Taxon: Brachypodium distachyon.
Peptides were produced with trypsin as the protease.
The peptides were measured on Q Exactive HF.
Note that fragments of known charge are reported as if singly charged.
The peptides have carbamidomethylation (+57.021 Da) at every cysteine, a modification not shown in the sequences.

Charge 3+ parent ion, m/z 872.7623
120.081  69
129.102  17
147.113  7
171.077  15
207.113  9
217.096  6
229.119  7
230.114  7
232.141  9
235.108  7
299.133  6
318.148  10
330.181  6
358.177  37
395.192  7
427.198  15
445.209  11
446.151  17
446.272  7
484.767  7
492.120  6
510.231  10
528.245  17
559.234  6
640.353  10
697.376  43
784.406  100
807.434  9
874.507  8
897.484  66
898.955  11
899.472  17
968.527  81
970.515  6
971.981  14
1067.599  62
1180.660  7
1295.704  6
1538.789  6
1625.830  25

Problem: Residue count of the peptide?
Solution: Number of residues: 25.

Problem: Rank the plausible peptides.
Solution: [-17.0265]-QVFSTQM[+15.9949]GLSDQDIVALSGGHTLGR (secure, 99%)

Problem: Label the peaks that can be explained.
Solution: 120.081 is imm(F), 207.113 is internal FS-CO, 217.096 is internal FS-H2O, 229.119 is internal DI, 230.114 is internal TQ, 232.141 is y2, 235.108 is internal FS, 318.148 is internal M[+15.9949]GL, 330.181 is a3, 358.177 is b3, 427.198 is b4-H2O, 445.209 is b4, 446.151 is internal SDQD, 446.272 is y4, 484.767 is y10 2+, 528.245 is b5-H2O, 640.353 is y6, 697.376 is y7, 784.406 is y8, 897.484 is y9, 968.527 is y10, 971.981 is y19 2+, 1067.599 is y11, 1295.704 is y13, 1538.789 is y15, 1625.830 is y16

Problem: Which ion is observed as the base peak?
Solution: m/z 784.406 is labelled y8, which refers to the last 8 residues (SGGHTLGR), charge 1+.

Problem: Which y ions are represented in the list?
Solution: y2, y4, y6, y7, y8, y9, y10, y11, y13, y15, y16 and y19.

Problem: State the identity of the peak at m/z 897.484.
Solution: m/z: 897.484 | Ion: y9 | Description: the last 9 residues (LSGGHTLGR), charge 1+